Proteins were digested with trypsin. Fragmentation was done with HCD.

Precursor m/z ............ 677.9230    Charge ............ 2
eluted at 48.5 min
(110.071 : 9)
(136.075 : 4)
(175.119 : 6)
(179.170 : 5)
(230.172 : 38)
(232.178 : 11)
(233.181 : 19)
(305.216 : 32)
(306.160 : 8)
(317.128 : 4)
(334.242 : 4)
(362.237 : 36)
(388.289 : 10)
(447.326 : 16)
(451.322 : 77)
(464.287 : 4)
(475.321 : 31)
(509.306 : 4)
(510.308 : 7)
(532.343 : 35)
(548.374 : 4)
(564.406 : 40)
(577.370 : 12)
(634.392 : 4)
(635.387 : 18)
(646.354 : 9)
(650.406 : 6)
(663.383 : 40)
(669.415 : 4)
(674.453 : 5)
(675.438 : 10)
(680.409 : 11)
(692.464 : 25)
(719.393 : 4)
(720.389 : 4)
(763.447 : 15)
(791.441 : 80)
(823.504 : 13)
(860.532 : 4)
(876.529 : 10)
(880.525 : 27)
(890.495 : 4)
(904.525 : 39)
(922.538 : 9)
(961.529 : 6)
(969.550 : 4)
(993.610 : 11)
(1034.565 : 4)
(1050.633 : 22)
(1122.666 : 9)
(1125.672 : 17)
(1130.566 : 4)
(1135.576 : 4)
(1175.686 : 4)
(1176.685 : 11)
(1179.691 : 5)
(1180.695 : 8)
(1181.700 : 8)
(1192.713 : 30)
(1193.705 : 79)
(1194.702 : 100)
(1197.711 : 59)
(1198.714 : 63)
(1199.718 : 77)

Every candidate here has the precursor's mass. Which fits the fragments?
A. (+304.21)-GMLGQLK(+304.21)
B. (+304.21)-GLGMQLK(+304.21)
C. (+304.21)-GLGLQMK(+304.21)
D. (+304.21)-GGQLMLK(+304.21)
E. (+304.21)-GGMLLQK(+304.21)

B, (+304.21)-GLGMQLK(+304.21).

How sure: 0.99
Annotation:
305.216 → tag ion
317.128 → internal GMQ
334.242 → a1+
362.237 → b1+
447.326 → a2+
451.322 → y1+
475.321 → b2+
532.343 → b3+
564.406 → y2+
635.387 → a4+
663.383 → b4+
669.415 → precursor-NH3++
674.453 → y3-H2O+
675.438 → y3-NH3+
692.464 → y3+
763.447 → a5+
791.441 → b5+
823.504 → y4+
876.529 → a6+
880.525 → y5+
904.525 → b6+
993.610 → y6+